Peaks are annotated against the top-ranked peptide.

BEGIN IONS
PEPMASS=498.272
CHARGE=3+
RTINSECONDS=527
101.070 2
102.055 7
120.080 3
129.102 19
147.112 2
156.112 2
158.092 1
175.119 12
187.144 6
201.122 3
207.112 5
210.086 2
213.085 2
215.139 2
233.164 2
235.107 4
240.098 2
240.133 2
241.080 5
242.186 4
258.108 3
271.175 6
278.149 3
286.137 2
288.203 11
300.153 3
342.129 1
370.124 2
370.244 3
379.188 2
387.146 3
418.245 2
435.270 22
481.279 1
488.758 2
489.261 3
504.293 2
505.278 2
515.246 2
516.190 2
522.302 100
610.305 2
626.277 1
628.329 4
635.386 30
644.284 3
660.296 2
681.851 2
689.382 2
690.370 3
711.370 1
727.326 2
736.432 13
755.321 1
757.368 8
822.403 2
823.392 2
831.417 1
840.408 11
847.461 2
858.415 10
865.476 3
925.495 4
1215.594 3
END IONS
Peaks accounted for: [(175.119, "y1 +R"), (288.203, "y2 +I"), (435.270, "y3 +F"), (522.302, "y4 +S"), (635.386, "y5 +L"), (736.432, "y6 +T"), (865.476, "y7 +E"), (242.186, "b2 +LK"), (370.244, "b3 +Q"), (628.329, "b5 +EE"), (757.368, "b6 +E"), (379.188, "b6++"), (858.415, "b7 +T"), (158.092, "y1-NH3"), (271.175, "y2-NH3"), (418.245, "y3-NH3"), (504.293, "y4-H2O"), (505.278, "y4-NH3"), (847.461, "y7-H2O"), (488.758, "y8-H2O++"), (681.851, "y11-NH3++"), (481.279, "b4-H2O"), (840.408, "b7-H2O"), (187.144, "internal TL-CO"), (201.122, "internal LS"), (207.112, "internal SF-CO"), (215.139, "internal TL"), (235.107, "internal SF"), (240.098, "internal QE-H2O"), (258.108, "internal QE"), (515.246, "internal KQEE"), (516.190, "internal QEEE"), (101.070, "imm(Q)"), (102.055, "imm(E)"), (120.080, "imm(F)")]
Best hit: LKQEEETLSFIR (confidence 0.98)
Modified residues: none
Formula: C66H109N17O22
Calculated mass: 1491.7933 Da
Share of listed intensity explained: 78%
Bond coverage: 9 of 11
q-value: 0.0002
Precursor neutral mass: 1491.794 Da
Residues the ladder does not order: L1-K2

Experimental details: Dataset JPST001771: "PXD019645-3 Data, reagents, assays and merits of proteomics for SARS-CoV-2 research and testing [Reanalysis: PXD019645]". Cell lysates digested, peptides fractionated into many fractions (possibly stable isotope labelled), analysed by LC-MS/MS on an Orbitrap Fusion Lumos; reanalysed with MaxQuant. Experimental condition: material: cells. Proteins were subjected to digestion with trypsin. Spectra from Orbitrap Fusion Lumos.